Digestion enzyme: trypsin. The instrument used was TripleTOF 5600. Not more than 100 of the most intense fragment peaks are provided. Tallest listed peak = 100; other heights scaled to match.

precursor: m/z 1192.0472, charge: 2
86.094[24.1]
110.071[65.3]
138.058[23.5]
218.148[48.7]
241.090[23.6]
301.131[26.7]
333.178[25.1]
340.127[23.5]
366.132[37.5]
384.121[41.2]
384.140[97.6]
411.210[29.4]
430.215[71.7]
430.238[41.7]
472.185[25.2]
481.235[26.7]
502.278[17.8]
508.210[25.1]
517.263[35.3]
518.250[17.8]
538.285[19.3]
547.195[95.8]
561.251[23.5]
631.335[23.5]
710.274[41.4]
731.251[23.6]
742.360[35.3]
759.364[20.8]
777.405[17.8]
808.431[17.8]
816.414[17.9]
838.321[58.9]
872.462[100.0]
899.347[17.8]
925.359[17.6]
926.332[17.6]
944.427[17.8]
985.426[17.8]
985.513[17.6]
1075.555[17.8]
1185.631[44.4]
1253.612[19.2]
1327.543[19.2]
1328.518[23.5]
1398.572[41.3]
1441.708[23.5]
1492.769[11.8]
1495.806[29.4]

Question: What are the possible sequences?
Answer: DMHYYQSC(cam)LEAILQNSPDAK (confident)

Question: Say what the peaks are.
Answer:
  86.094 imm L/I
  110.071 imm H
  218.148 y2
  301.131 HY internal
  333.178 y3
  366.132 b3-H2O
  384.140 b3
  430.238 y4
  517.263 y5
  547.195 b4
  710.274 b5
  759.364 y7
  838.321 b6
  872.462 y8
  925.359 b7
  985.513 y9
  1185.631 y11
  1398.572 b11
  1441.708 y13-NH3

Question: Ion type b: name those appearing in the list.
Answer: b3, b4, b5, b6, b7 and b11.

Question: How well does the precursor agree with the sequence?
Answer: theoretical_mz=1192.0383; error=+7.5 ppm.